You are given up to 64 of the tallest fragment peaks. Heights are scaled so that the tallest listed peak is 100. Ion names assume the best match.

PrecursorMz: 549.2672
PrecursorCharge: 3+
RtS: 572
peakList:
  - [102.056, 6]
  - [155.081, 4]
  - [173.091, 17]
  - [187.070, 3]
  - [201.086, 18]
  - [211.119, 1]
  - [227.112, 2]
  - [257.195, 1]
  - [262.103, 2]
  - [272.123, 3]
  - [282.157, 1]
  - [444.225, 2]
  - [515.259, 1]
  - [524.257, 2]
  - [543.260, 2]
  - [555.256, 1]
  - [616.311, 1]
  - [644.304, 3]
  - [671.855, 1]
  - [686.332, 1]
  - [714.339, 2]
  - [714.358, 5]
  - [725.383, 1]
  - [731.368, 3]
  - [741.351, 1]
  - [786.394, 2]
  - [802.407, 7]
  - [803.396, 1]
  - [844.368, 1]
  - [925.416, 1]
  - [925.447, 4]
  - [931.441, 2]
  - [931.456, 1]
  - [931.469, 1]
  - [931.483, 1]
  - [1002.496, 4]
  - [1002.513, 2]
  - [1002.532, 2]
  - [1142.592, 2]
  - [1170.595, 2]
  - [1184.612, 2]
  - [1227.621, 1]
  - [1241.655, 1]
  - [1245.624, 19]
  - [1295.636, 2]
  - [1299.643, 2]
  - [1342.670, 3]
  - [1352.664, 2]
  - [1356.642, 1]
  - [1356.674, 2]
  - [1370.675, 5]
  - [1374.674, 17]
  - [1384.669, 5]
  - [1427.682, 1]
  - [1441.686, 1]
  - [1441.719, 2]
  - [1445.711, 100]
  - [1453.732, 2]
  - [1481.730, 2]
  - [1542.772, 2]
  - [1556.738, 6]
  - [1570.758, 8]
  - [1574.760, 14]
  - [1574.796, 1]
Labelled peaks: 262.10 -> y3 +GEG; 731.37 -> y7; 802.41 -> y8 +A; 931.44 -> y9 +E; 1002.50 -> y10 +A; 1245.62 -> y12 +SR; 1374.67 -> y13 +E; 1445.71 -> y14 +A; 1574.76 -> y15 +E; 201.09 -> b2 +AE; 272.12 -> b3 +A; 644.30 -> b6 +ESR; 844.37 -> b8 +AE; 1384.67 -> b13; 1441.72 -> b14 +G; 1570.76 -> b15 +E; 187.07 -> y2-H2O; 714.34 -> y7-NH3; 1227.62 -> y12-H2O; 1356.64 -> y13-H2O; 1427.68 -> y14-H2O; 1556.74 -> y15-H2O; 173.09 -> a2; 616.31 -> a6; 543.26 -> p-H2O+++; 444.23 -> internal-AESR; 102.06 -> immonium E
Peptide matches:
1) AEAESRAEAARIEGEG (prob. 99%)
Molecular formula: C65H108N22O28 | Theoretical neutral mass: 1644.7703 Da | Precursor error: +5.7 ppm | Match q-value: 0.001 | Protein: Major vault protein (MVP, Q14764) | Protein positions: 724-739 | Neutral mass: 1644.780 Da | Residues the ladder does not order: S5-R6, A10-E13

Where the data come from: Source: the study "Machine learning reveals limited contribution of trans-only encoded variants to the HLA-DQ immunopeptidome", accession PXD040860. The analysed material came from Homo sapiens. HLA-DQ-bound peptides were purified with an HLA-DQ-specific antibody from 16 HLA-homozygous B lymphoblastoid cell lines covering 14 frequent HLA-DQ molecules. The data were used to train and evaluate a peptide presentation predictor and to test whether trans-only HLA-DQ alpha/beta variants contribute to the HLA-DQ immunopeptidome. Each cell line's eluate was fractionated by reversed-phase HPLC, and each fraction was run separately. Sample conditions: run type: fraction series; strain: IHW09090; material: HLA-homozygous B lymphoblastoid cells; medium: RPMI with 15% fetal bovine serum and sodium pyruvate; extract: HLA-DQ-bound peptides (SPVL3 antibody affinity eluate); fraction: RP-HPLC fraction 17. These are peptides measured without any protease digest. Source instrument: TripleTOF 5600.